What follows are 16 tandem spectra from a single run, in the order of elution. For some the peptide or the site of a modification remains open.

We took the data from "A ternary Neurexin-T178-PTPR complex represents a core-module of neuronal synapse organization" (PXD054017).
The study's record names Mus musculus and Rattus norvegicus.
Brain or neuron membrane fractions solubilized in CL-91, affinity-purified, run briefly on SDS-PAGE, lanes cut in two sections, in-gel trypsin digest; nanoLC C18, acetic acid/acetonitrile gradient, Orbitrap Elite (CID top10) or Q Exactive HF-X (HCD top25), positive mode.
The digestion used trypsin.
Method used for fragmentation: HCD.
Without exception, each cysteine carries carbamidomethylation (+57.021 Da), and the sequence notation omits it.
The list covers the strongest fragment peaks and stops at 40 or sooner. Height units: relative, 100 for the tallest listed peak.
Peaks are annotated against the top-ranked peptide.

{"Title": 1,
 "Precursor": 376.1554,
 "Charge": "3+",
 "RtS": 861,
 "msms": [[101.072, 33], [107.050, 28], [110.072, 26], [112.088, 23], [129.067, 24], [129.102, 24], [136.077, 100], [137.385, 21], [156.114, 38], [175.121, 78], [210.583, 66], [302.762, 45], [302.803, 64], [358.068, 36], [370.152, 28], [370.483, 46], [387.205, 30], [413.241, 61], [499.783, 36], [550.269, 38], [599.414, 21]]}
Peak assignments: nothing assigned
Top hit: no reliable match

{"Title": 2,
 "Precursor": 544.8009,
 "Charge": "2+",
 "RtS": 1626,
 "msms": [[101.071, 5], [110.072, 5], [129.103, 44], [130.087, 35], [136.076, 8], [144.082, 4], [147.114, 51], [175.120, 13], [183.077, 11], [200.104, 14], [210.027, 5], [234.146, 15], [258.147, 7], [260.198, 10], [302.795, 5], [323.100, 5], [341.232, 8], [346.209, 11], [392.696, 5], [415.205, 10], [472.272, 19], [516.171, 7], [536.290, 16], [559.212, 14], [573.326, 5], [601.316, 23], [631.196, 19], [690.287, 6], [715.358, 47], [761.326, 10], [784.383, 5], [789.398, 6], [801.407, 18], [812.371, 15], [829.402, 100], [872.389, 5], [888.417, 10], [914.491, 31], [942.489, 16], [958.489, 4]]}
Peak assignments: 129.103 is y1-H2O, 130.087 is y1-NH3, 147.114 is y1, 260.198 is y2, 341.232 is b3, 415.205 is b7++, 472.272 is b4, 536.290 is parent-NH3++, 601.316 is b5, 715.358 is b6, 801.407 is a7, 812.371 is b7-NH3, 829.402 is b7, 914.491 is a8, 942.489 is b8
Top hit: RLAMENNIK 0.99
Theoretical neutral mass: 1087.5808 Da | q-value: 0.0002

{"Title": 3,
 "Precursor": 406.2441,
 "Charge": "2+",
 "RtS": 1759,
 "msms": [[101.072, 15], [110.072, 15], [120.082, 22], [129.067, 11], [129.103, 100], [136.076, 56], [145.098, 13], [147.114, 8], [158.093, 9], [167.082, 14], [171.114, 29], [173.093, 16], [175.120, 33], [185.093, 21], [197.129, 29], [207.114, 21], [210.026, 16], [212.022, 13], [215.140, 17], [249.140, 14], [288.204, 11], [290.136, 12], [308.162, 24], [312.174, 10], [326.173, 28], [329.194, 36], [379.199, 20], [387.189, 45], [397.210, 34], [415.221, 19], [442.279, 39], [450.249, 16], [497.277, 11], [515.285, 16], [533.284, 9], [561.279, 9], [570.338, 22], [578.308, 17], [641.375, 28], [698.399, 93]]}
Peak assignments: 101.072 is imm Q, 158.093 is y1-NH3, 171.114 is b2, 175.120 is y1, 329.194 is y3, 442.279 is y4, 570.338 is y5, 641.375 is y6, 698.399 is y7
Top hit: LGAQLGPR 0.99
Theoretical neutral mass: 810.4712 Da | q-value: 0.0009

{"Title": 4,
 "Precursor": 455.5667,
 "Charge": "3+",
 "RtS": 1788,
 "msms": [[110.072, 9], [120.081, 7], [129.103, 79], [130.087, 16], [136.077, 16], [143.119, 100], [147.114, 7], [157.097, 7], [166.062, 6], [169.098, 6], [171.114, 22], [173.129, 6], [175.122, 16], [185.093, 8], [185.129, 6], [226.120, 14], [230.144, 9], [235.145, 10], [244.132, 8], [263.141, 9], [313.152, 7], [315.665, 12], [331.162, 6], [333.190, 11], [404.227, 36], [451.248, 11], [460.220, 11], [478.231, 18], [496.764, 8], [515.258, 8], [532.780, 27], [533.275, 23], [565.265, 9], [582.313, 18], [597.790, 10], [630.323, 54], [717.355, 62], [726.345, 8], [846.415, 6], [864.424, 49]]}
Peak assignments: 120.081 is imm F, 143.119 is a2, 157.097 is int. SP-CO, 171.114 is b2, 175.122 is y1, 185.093 is int. SP, 244.132 is int. DK, 313.152 is int. SDK-H2O, 315.665 is y6++, 331.162 is int. SDK, 333.190 is y3, 404.227 is y4, 478.231 is int. SDKF, 496.764 is y9++, 515.258 is y5-H2O, 533.275 is y5, 597.790 is y11++, 630.323 is y6, 717.355 is y7, 846.415 is y8-H2O, 864.424 is y8
Top hit: AVSDKFSPEAASR 0.99
Theoretical neutral mass: 1363.6732 Da | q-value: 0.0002

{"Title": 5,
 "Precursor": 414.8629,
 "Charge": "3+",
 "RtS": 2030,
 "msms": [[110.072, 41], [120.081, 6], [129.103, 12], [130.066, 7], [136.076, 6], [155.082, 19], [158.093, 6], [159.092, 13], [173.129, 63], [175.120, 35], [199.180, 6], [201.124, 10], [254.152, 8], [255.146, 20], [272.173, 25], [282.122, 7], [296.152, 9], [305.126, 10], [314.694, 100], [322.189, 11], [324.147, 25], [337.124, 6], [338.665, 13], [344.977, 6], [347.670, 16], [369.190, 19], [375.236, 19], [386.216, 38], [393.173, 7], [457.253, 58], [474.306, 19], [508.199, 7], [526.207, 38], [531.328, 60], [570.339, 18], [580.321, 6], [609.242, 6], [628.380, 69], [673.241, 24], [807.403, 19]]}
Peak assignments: 110.072 is imm H, 158.093 is y1-NH3, 159.092 is imm W, 175.120 is y1, 255.146 is y2-NH3, 272.173 is y2, 296.152 is a2, 324.147 is b2, 337.124 is b5++, 369.190 is y3-NH3, 386.216 is y3, 393.173 is b3-H2O, 457.253 is y4, 508.199 is b4-H2O, 526.207 is b4, 570.339 is y5, 609.242 is b5-CH4SO, 673.241 is b5
Top hit: HWSDM[+15.9949]LANPR 0.99
Theoretical neutral mass: 1241.5611 Da | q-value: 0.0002

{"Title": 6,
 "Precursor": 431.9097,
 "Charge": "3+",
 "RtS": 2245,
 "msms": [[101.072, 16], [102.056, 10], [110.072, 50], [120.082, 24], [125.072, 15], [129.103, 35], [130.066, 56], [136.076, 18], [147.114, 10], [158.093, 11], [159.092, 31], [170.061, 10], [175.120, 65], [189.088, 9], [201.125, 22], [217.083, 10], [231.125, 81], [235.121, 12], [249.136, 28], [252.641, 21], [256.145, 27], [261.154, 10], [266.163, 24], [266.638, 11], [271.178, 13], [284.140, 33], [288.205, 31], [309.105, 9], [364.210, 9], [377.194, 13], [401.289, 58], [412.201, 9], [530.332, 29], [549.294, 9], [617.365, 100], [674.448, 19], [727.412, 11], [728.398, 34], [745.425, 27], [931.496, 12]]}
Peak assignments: 101.072 is imm Q, 102.056 is imm E, 110.072 is imm H, 125.072 is b2-NH3++, 158.093 is y1-NH3, 159.092 is imm W, 175.120 is y1, 189.088 is int. SE-CO, 217.083 is int. SE, 235.121 is int. HP, 249.136 is b2-NH3, 256.145 is int. PW-CO, 266.163 is b2, 266.638 is b4-NH3++, 271.178 is y2-NH3, 284.140 is int. PW, 288.205 is y2, 364.210 is y6-H2O++, 401.289 is y3, 412.201 is int. PWQ, 530.332 is y4, 549.294 is b4, 617.365 is y5, 727.412 is y6-H2O, 728.398 is y6-NH3, 745.425 is y6, 931.496 is y7
Top hit: KHPWQSELLR 0.99
Theoretical neutral mass: 1292.6990 Da | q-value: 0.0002

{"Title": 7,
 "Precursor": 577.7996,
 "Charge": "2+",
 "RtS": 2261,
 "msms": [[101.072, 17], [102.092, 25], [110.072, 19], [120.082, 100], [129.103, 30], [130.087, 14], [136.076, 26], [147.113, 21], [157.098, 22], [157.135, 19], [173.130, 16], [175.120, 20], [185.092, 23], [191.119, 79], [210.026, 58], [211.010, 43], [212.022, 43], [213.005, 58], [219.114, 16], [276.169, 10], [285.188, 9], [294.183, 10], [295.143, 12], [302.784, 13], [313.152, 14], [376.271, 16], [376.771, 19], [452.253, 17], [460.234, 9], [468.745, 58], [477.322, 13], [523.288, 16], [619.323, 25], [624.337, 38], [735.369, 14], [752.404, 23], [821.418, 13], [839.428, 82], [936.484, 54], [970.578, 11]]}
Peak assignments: 101.072 is imm Q, 120.082 is imm F, 129.103 is y1-H2O, 130.087 is y1-NH3, 147.113 is y1, 157.098 is int. PS-CO, 185.092 is int. PS, 191.119 is a2, 219.114 is b2, 294.183 is y2, 295.143 is int. PSQ-H2O, 313.152 is int. PSQ, 452.253 is y4, 460.234 is y9-NH3++, 468.745 is y9++, 523.288 is y5, 624.337 is y6, 735.369 is y7-NH3, 752.404 is y7, 821.418 is y8-H2O, 839.428 is y8, 936.484 is y9
Top hit: AFPSQTAGTFK 0.99
Theoretical neutral mass: 1153.5768 Da | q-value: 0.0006 | Taxon: Rattus norvegicus

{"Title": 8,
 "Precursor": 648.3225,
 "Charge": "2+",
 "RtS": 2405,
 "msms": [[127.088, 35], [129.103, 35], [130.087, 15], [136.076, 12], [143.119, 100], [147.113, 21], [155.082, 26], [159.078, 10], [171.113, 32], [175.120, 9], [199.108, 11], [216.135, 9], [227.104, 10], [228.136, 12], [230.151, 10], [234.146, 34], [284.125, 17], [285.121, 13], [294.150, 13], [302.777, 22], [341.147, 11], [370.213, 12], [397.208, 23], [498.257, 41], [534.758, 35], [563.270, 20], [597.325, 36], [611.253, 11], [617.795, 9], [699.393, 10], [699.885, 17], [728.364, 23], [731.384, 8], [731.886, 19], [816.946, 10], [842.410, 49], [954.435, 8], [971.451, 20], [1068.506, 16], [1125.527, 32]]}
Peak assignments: 127.088 is int. GP-CO, 129.103 is y1-H2O, 130.087 is y1-NH3, 136.076 is imm Y, 143.119 is a2, 147.113 is y1, 155.082 is int. GP, 171.113 is b2, 199.108 is int. PE-CO, 216.135 is y2-H2O, 227.104 is int. PE, 228.136 is b3, 234.146 is y2, 284.125 is int. GPE, 341.147 is int. PEN, 397.208 is y3, 498.257 is y4, 534.758 is y9++, 563.270 is y10++, 597.325 is y5, 728.364 is y6, 842.410 is y7, 954.435 is y8-NH3, 971.451 is y8, 1068.506 is y9, 1125.527 is y10
Top hit: AVGPENMVTYSK 0.99
Theoretical neutral mass: 1294.6227 Da | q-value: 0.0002 | Taxon: Rattus norvegicus

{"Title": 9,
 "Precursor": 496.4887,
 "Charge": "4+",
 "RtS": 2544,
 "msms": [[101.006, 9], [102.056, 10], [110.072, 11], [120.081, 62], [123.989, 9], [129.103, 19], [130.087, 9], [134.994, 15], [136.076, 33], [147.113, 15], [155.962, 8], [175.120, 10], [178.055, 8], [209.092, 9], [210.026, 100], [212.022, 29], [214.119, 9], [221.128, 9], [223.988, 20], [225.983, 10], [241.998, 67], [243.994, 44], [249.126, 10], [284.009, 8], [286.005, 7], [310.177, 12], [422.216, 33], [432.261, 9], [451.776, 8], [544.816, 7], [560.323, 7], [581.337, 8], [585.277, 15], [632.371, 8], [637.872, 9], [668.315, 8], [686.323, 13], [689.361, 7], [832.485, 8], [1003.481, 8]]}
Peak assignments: 102.056 is a1, 110.072 is imm H, 120.081 is imm F, 129.103 is y1-H2O, 130.087 is y1-NH3, 136.076 is imm Y, 147.113 is y1, 209.092 is b2-H2O, 310.177 is y2, 422.216 is b4-H2O, 560.323 is y4, 585.277 is b5-H2O, 686.323 is b6-H2O, 689.361 is y5, 1003.481 is y8
Top hit: EPGRYTFEDAQEHIYK 0.90
Theoretical neutral mass: 1981.9170 Da | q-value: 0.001

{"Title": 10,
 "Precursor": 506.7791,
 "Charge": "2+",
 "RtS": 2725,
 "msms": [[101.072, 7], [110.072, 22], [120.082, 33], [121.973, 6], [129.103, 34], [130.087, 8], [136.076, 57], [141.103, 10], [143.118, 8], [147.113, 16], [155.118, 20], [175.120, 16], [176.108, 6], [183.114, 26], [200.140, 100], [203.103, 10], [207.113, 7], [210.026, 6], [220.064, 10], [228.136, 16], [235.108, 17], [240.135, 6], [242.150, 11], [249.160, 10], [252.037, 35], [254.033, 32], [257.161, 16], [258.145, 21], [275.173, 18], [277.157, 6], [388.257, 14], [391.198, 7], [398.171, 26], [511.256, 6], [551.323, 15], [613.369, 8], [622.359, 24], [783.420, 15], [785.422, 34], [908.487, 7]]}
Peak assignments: 101.072 is imm Q, 129.103 is y1-H2O, 130.087 is y1-NH3, 136.076 is imm Y, 147.113 is y1, 200.140 is a2, 207.113 is int. YA-CO, 228.136 is b2, 235.108 is int. YA, 242.150 is int. IQ, 249.160 is int. LY-CO, 257.161 is y2-H2O, 258.145 is y2-NH3, 275.173 is y2, 277.157 is int. LY, 388.257 is y3, 391.198 is b3, 398.171 is int. YAY, 511.256 is int. LYAY, 551.323 is y4, 622.359 is y5, 785.422 is y6
Top hit: NLYAYIQK 0.99
Theoretical neutral mass: 1011.5389 Da | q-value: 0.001

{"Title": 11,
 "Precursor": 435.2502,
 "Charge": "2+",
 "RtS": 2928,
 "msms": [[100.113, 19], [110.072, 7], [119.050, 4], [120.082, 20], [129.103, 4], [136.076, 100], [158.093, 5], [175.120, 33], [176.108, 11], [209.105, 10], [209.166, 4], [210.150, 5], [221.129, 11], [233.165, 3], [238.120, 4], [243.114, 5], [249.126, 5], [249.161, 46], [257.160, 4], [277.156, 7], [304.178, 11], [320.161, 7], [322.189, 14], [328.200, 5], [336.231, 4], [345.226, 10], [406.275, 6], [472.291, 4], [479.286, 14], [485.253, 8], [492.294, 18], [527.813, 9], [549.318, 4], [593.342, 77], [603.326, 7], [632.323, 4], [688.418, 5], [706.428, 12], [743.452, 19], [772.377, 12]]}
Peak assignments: 120.082 is imm F, 136.076 is imm Y, 158.093 is y1-NH3, 175.120 is y1, 221.129 is int. TF-CO, 249.126 is int. TF, 249.161 is a2, 257.160 is y2-NH3, 277.156 is b2, 320.161 is int. TFA, 328.200 is y3-NH3, 345.226 is y3, 492.294 is y4, 593.342 is y5, 688.418 is y6-H2O, 706.428 is y6
Top hit: YLTFAVR 0.90
Theoretical neutral mass: 868.4807 Da | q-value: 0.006

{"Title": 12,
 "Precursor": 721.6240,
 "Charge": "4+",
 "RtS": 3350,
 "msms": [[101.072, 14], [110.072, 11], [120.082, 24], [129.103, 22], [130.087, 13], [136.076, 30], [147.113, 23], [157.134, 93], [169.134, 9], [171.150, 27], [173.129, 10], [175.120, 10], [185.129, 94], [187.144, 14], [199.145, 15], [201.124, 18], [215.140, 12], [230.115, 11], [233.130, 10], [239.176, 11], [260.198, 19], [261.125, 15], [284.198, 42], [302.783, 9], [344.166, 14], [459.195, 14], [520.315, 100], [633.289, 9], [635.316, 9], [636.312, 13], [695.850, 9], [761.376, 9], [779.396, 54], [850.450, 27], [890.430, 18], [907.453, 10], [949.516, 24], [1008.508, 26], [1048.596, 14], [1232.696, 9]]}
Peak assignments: 101.072 is imm Q, 110.072 is imm H, 129.103 is y1-H2O, 130.087 is y1-NH3, 136.076 is imm Y, 147.113 is y1, 157.134 is a2, 171.150 is int. VV-CO, 173.129 is int. VT-CO, 185.129 is b2, 187.144 is int. TI-CO, 199.145 is int. VV, 201.124 is int. VT, 215.140 is int. TI, 230.115 is int. QT, 233.130 is int. PY-CO, 260.198 is y2, 261.125 is int. PY, 284.198 is b3, 344.166 is int. PVM[+15.9949], 459.195 is int. PVM[+15.9949]D, 520.315 is y4, 779.396 is y7, 890.430 is y8-NH3, 907.453 is y8, 1008.508 is y9, 1232.696 is b12
Top hit: ALVVTIQEAHGLPVM[+15.9949]DGQTQGSDPYIK 0.90
Theoretical neutral mass: 2882.4484 Da | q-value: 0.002 | Taxon: Rattus norvegicus

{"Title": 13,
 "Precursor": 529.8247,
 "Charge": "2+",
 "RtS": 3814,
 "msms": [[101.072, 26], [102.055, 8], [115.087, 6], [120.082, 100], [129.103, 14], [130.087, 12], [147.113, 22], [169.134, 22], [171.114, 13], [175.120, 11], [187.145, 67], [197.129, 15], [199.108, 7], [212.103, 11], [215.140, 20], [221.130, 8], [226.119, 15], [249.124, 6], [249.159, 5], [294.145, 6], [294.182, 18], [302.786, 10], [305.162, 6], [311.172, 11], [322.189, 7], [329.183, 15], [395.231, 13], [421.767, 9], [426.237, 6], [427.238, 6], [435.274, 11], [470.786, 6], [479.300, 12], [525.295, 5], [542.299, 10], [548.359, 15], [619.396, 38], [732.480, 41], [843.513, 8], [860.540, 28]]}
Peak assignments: 101.072 is imm Q, 120.082 is imm F, 171.114 is a2, 175.120 is y1, 199.108 is b2, 226.119 is int. PQ, 305.162 is y2-NH3, 322.189 is y2, 435.274 is y3, 470.786 is y8-NH3++, 479.300 is y8++, 548.359 is y4, 619.396 is y5, 732.480 is y6, 843.513 is y7-NH3, 860.540 is y7
Top hit: TPQLALIFR 0.99
Theoretical neutral mass: 1057.6284 Da | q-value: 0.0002 | Taxon: Rattus norvegicus
Likely also present: TLNPVFNEQFTFK/3 at m/z 528.94, with 147.113 is y1, 215.140 is b2, 294.182 is y2, 329.183 is b3, 395.231 is y3, 426.237 is b4, 542.299 is y4

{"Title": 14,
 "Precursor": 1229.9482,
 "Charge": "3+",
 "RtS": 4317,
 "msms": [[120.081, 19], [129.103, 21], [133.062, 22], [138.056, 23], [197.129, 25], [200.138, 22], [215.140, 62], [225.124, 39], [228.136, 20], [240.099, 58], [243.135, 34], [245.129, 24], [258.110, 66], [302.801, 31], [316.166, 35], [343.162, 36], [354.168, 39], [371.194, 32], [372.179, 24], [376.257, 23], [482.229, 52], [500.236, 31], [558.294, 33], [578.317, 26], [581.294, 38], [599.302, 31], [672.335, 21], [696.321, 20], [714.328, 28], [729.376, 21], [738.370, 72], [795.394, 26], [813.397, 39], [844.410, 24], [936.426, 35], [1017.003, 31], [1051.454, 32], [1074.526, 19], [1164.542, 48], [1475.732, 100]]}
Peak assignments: 120.081 is imm F, 129.103 is y1-H2O, 200.138 is int. QV-CO, 215.140 is a2, 225.124 is b2-H2O, 228.136 is int. QV, 240.099 is int. EQ-H2O, 243.135 is b2, 245.129 is int. PF, 258.110 is int. EQ, 316.166 is int. PFA, 343.162 is int. QVD, 354.168 is b3-H2O, 371.194 is int. LEQ, 372.179 is b3, 376.257 is y3, 482.229 is b4-H2O, 500.236 is b4, 558.294 is int. PFALE, 578.317 is y5, 581.294 is b5-H2O, 599.302 is b5, 696.321 is b6-H2O, 714.328 is b6, 738.370 is y13++, 795.394 is b7-H2O, 813.397 is b7, 936.426 is y8, 1017.003 is y18++, 1051.454 is y9, 1164.542 is y10, 1475.732 is y13
Top hit: ELEQVDVSSEVNIVNPFALEPTILDNEDSDTKK 0.90
Theoretical neutral mass: 3686.8051 Da | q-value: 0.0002 | Taxon: Rattus norvegicus

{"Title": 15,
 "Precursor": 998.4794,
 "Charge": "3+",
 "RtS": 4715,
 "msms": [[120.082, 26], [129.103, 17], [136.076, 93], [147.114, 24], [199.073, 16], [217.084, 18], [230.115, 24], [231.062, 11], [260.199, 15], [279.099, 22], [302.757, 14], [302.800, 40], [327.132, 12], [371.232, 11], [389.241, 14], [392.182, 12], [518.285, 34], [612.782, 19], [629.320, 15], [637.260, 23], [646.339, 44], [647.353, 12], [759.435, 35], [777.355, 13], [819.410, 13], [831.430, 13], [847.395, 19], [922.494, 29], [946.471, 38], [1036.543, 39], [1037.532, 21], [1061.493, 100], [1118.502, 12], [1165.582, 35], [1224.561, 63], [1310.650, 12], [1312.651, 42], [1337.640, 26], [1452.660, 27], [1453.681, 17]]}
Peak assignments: 120.082 is imm F, 129.103 is y1-H2O, 136.076 is imm Y, 147.114 is y1, 199.073 is int. DT-H2O, 217.084 is int. DT, 230.115 is int. TQ, 231.062 is b2, 260.199 is y2, 279.099 is int. DY, 371.232 is y3-H2O, 389.241 is y3, 392.182 is int. DYI, 518.285 is y4, 612.782 is b10++, 629.320 is y5-NH3, 637.260 is b5, 646.339 is y5, 759.435 is y6, 777.355 is b13++, 847.395 is b7, 922.494 is y7, 946.471 is b8, 1036.543 is y8, 1061.493 is b9, 1165.582 is y9, 1224.561 is b10, 1312.651 is y10, 1337.640 is b11, 1452.660 is b12
Top hit: DDSYRPIVDYIDTQFENYLQEELK 0.99
Theoretical neutral mass: 2992.3978 Da | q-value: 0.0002 | Taxon: Rattus norvegicus

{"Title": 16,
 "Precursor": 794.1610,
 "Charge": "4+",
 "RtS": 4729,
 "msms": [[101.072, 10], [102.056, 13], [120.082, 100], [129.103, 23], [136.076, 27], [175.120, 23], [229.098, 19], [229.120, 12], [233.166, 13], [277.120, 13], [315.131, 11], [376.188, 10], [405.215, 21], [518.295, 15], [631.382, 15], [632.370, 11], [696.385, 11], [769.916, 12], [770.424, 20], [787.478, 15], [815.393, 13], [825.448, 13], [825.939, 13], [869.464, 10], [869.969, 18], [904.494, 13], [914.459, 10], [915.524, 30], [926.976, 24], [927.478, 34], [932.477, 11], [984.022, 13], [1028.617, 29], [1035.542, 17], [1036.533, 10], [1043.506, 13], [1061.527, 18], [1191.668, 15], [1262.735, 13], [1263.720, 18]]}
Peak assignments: 101.072 is imm Q, 102.056 is a1, 120.082 is imm F, 136.076 is imm Y, 175.120 is y1, 229.120 is int. VE, 277.120 is int. EF, 315.131 is int. DAQ, 376.188 is int. VEF, 405.215 is int. YLQ, 696.385 is y11++, 769.916 is y12++, 770.424 is y12++ isotope, 787.478 is y6, 815.393 is b7-H2O, 825.448 is y13-NH3++, 869.464 is y14++, 869.969 is y14++ isotope, 914.459 is b8-H2O, 915.524 is y7, 926.976 is y15++, 927.478 is y15++ isotope, 932.477 is b8, 1028.617 is y8, 1043.506 is b9-H2O, 1061.527 is b9, 1191.668 is y9, 1262.735 is y10
Top hit: EDSYKPIVEFIDAQFEAYLQEELKIR 0.90
Theoretical neutral mass: 3172.5968 Da | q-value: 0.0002